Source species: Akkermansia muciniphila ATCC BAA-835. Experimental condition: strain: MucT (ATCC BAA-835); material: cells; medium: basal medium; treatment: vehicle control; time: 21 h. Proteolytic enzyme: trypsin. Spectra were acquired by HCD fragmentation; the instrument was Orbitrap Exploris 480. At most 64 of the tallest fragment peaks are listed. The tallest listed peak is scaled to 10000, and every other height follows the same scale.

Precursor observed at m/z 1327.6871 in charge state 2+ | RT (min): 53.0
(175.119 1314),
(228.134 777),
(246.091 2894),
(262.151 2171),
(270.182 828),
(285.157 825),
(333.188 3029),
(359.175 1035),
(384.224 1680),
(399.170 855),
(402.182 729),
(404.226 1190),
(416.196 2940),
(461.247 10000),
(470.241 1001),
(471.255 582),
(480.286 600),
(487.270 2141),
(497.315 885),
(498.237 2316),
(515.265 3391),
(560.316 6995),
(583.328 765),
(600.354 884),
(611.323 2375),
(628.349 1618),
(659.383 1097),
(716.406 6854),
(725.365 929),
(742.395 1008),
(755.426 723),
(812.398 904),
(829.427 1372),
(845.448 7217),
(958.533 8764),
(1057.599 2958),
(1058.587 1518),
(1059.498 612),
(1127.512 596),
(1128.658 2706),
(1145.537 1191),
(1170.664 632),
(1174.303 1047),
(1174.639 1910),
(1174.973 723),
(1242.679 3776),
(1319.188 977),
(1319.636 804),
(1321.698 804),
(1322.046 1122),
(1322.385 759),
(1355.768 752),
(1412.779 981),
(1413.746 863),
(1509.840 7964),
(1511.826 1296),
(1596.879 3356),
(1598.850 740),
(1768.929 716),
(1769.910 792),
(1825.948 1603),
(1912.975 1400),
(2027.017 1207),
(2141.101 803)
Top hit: MNIGVLNSGGDSPGLNAVIEGVVGAASR (0.98)
Mods: none
Matched intensity: 82%
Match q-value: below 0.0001
From protein: ATP-dependent 6-phosphofructokinase (pfkA, B2UL30)
Protein's organism: Akkermansia muciniphila
Observed mass: 2653.360 Da
Order taken from the database: M1-N2, G10-D11, N16-A17
Matched peaks: 461.247 = y5; 958.533 = y10; 1509.840 = y16; 845.448 = y9; 560.316 = y6; 716.406 = y8; 1242.679 = y13; 515.265 = b5; 1596.879 = y17; 333.188 = y3; 1057.599 = y11; 416.196 = b4; 246.091 = b2; 611.323 = b6-NH3; 498.237 = b5-NH3; 262.151 = y2; 487.270 = a5; 384.224 = int(NIGV); 628.349 = b6; 1825.948 = y20; 1912.975 = y21; 829.427 = b8; 175.119 = y1; 2027.017 = y22; 1145.537 = b12; 404.226 = y4; 659.383 = y7; 359.175 = b3; 742.395 = b7; 1412.779 = y15; 725.365 = b7-NH3; 812.398 = b8-NH3; 600.354 = a6; 399.170 = b4-NH3; 270.182 = int(IGV); 285.157 = int(NIG); 228.134 = int(NI); 1355.768 = y14; 755.426 = y16 2+; 1768.929 = y19; 1127.512 = b12-H2O